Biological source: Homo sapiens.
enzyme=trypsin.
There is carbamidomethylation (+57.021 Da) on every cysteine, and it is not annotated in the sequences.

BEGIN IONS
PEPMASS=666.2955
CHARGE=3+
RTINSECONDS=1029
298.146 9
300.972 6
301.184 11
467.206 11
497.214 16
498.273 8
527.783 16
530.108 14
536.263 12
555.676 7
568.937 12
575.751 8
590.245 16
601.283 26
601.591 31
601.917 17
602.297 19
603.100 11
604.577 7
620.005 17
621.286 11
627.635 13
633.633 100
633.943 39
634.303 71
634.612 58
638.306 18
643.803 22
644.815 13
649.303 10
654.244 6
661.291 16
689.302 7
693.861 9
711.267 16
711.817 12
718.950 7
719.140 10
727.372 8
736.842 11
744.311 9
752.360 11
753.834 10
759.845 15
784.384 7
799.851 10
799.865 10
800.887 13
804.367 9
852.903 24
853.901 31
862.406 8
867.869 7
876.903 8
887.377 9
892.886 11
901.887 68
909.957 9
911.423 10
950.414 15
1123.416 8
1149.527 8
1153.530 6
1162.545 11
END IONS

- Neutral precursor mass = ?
  It comes to 1995.865 Da, via (m/z − 1.00728) × 3.

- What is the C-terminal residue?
  It is lysine (K).

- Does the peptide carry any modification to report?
  Yes. Modification list: phosphorylation on S16.

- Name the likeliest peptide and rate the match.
  1. PPPAEEPEARPDGEGS[Phospho]PGK (99%)

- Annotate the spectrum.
  301.18 (y(3)), 654.24 (y(6)), 711.27 (y(7)), 575.75 (y(11)++), 901.89 (y(17)++), 601.59 (y(17)+++), 950.41 (y(18)++), 633.94 (y(18)+++), 621.29 (b(6)), 643.80 (b(12)++), 736.84 (b(14)++), 744.31 (y(14)-H2O++), 804.37 (y(16)-H3PO4++), 852.90 (y(17)-H3PO4++), 892.89 (y(17)-H2O++), 799.85 (b(16)-H3PO4++), 876.90 (b(18)-H3PO4++), 633.63 (precursor-H3PO4+++)